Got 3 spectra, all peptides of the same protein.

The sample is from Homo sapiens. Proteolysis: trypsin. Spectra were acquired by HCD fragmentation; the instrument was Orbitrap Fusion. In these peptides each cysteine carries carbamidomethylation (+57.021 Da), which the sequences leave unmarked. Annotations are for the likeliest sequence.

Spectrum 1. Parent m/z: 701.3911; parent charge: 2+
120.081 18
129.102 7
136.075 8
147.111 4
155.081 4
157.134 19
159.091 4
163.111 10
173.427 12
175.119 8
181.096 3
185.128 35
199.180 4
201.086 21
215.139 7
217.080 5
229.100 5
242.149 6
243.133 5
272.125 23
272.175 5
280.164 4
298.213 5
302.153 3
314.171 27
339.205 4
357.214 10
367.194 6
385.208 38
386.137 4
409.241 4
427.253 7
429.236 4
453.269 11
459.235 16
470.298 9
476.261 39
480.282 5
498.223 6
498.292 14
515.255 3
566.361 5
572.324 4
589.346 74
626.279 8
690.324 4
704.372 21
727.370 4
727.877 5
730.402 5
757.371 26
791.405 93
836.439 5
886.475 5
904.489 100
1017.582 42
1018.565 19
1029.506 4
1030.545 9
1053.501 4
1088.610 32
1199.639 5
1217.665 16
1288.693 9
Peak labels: y1 +R = 175.119; y4 +PGF = 476.261; y5 +L = 589.346; y6 +D = 704.372; y7 +S = 791.405; y8 +L = 904.489; y9 +L = 1017.582; y10 +A = 1088.610; y12 +AE = 1288.693; b2 +IA = 185.128; b3 +E = 314.171; b4 +A = 385.208; b5 +L = 498.292; y4-17 = 459.235; y5-17 = 572.324; y8-18 = 886.475; y11-18 = 1199.639; b4-18 = 367.194; b5-18 = 480.282; a2 = 157.134; a4 = 357.214; a5 = 470.298; int(PG) = 155.081; int(AE) = 201.086; int(AEA) = 272.125; int(ALL) = 298.213; int(EALL) = 427.253; int(LLSD) = 429.236; imm. F = 120.081
Interpretation: IAEALLSDLPGFR
Reliability: 99%

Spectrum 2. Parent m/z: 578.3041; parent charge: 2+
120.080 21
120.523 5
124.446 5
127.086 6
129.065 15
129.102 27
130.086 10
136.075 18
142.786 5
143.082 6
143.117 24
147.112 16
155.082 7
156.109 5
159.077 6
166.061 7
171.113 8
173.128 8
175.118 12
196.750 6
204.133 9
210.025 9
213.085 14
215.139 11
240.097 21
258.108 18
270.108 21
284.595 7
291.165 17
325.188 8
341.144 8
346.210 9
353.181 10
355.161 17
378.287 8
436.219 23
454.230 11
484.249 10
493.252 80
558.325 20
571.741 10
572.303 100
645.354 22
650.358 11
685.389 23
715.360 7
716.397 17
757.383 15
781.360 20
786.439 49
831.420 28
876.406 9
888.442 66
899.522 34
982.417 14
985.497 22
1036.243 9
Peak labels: y1 +K = 147.112; y2 +G = 204.133; y3 +S = 291.165; y6 +GPL = 558.325; y7 +S = 645.354; y8 +A = 716.397; y9 +D = 831.420; y10 +G = 888.442; y11 +P = 985.497; y11^2+ = 493.252; b2 +GI = 171.113; b4 +PG = 325.188; y1-18 = 129.102; y1-17 = 130.086; y11-18^2+ = 484.249; a2 = 143.117; int(PGD) = 270.108; int(PGDA) = 341.144
Interpretation: GIPGDASGPLSGK
Reliability: 99%
Probable second peptide in the scan: EQITLPEQAK (2+), giving b2 = 258.108; y3 = 346.210; y5 = 572.303; y6 = 685.389; y7 = 786.439; y8 = 899.522

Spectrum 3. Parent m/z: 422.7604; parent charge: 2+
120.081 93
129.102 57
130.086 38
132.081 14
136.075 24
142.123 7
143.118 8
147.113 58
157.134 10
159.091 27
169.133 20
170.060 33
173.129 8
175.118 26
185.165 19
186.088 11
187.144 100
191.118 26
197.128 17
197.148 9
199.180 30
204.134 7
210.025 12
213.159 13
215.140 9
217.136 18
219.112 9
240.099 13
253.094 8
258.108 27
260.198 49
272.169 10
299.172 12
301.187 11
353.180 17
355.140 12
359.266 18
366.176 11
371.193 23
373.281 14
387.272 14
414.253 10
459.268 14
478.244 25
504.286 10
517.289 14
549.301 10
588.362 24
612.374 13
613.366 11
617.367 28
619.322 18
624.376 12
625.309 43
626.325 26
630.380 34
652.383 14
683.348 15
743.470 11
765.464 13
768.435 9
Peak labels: y1 +K = 147.113; y2 +L = 260.198; y3 +L = 373.281; y5 +EQ = 630.380; y6 +L = 743.470; b2 +TL = 215.140; y1-18 = 129.102; y1-17 = 130.086; y5-18 = 612.374; y5-17 = 613.366; b2-18 = 197.128; a2 = 187.144; parent-17^2+ = 414.253; int(LEQ-18) = 353.180; int(LEQ) = 371.193
Interpretation: TLEQLLK
Reliability: 95%

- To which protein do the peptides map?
  Cytoplasmic dynein 2 heavy chain 1 (DYNC2H1, Q8NCM8).